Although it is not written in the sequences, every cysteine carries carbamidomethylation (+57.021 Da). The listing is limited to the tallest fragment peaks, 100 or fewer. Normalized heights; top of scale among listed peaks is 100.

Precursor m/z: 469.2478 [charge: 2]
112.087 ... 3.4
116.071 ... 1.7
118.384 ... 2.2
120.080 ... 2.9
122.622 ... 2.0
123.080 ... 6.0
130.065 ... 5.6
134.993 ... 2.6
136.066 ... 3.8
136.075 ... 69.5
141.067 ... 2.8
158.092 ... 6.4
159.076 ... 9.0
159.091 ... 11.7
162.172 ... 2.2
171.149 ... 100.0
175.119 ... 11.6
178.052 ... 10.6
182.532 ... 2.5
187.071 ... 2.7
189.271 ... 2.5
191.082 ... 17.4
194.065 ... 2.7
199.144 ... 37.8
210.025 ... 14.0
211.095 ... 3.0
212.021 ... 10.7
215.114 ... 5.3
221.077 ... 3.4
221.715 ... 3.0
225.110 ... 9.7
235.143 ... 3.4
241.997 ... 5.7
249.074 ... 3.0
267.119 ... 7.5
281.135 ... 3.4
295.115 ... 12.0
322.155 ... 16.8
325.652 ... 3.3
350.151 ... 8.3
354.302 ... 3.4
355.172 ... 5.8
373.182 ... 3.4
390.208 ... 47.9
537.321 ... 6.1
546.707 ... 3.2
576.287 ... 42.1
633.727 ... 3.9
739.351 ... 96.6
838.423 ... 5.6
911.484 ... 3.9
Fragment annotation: 171.15 [a2]; 739.35 [y6]; 136.08 [Y immonium]; 390.21 [y4]; 576.29 [y5]; 199.14 [b2]; 322.16 [YW-CO internal]; 159.09 [W immonium]; 175.12 [y1]; 159.08 [GT internal]; 350.15 [YW internal]; 158.09 [y1-NH3]; 838.42 [y7]; 215.11 [y2-NH3]; 112.09 [R-NH3 immonium]; 373.18 [y4-NH3]; 141.07 [GT-H2O internal]
Call: VVYWGTGR
Probability correct: 99%
PTMs: none; Calculated monoisotopic mass: 936.4818 Da; Precursor mass error: -0.7 ppm; Backbone bonds with an ion: 5 of 7; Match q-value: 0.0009; Protein's organism: Synechococcus elongatus; Measured neutral mass: 936.481 Da; Stretches of unproven order: G5-G7

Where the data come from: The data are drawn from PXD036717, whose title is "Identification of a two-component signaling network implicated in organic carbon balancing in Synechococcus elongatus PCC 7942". Species of origin: Synechococcus elongatus PCC 7942 = FACHB-805. Recorded for this sample: strain: PCC 7942; material: cells; genotype: sucrose export strain (CscB-SPS); extract: streptavidin-enriched biotinylated proteins; comparison: ManS-APEX2 bait versus parent strain without fusion. Protein digestion was performed with trypsin. Spectrometer: Q Exactive. Where isotope peaks gave a fragment's charge, it was converted to its singly charged m/z.